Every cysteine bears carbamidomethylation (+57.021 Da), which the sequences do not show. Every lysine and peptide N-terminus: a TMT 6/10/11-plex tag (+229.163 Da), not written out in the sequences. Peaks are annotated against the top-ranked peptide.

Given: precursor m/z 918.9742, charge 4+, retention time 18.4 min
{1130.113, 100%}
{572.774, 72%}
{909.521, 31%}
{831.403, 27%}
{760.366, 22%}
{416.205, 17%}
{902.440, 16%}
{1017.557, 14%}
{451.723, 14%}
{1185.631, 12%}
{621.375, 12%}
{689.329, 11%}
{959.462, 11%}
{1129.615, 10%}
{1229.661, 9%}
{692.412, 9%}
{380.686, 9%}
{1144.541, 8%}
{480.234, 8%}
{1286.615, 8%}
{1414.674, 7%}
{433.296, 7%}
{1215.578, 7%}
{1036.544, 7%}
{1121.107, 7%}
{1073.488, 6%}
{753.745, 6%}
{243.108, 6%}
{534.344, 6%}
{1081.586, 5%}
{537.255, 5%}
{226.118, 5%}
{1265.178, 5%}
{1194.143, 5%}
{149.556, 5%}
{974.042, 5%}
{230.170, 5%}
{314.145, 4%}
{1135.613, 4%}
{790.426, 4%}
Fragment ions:
433.296,y2
534.344,y3
621.375,y4
692.412,y5
1036.544,y8
1135.613,y9
909.521,y13++
974.042,y14++
1017.557,y15++
1081.586,y16++
1130.113,y17++
753.745,y17+++
1194.143,y18++
1229.661,y19++
1265.178,y20++
689.329,b5
760.366,b6
831.403,b7
902.440,b8
959.462,b9
1144.541,b11
1215.578,b12
1286.615,b13
1414.674,b14
1121.107,y17-H2O++
1185.631,y18-NH3++
226.118,int. QP
243.108,int. AGN
314.145,int. AAGN
230.170,intact tag
Proposed peptide: EDSGAAAAGNAAAQPQSEPLKDVTNEASTGK [confident]
Calculated monoisotopic mass: 3671.8847 Da
Mass error: -4.6 ppm
Share of listed intensity explained: 72%
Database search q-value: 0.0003
Protein's organism: Chaetomium thermophilum
Order taken from the database: E1-A5, N10-A11, P19-D22, T24-E26, G30-K31

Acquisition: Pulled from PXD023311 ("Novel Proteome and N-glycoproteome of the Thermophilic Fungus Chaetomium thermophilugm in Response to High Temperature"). The sample originates from Thermochaetoides thermophila. Sample conditions: strain: CGMCC 3.17990; material: mycelium; medium: CCM medium; time: 3 days growth; temperature: 30, 50 and 55 °C mixed in one TMT set; fraction: 6. The proteins had been digested by trypsin. The instrument in this experiment was Q Exactive Plus; ions were fragmented by HCD.